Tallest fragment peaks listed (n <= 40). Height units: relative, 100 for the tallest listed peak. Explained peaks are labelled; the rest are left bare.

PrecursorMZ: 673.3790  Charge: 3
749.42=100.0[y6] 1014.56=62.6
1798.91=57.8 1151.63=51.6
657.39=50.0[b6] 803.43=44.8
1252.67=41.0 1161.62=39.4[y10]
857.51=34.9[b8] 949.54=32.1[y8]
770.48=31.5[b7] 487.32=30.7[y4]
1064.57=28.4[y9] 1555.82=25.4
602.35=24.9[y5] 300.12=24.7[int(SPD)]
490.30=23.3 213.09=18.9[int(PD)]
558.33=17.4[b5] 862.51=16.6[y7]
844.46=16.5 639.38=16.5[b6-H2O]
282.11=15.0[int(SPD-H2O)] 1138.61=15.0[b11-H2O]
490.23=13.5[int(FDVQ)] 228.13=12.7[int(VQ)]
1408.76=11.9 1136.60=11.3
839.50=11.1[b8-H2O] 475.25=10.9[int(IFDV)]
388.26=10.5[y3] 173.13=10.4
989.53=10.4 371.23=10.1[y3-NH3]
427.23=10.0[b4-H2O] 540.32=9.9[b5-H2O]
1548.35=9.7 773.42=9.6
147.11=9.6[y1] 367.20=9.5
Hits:
#1 KTQSIVISPDSIFDVQIK 99%
PTMs: none; Precursor error: +2.8 ppm; Share of listed intensity explained: 60%; Cleavages seen: 12 of 17; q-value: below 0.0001; From protein: Alpha-1,4 glucan phosphorylase (glgP, A0A0B7H314); Order taken from the database: K1-I5, Q16-I17

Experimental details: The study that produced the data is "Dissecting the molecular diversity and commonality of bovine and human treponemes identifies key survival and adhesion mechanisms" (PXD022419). Conditions of this sample: organism: Treponema phagedenis; material: cell pellet. The protease here was trypsin. The instrument was Q Exactive.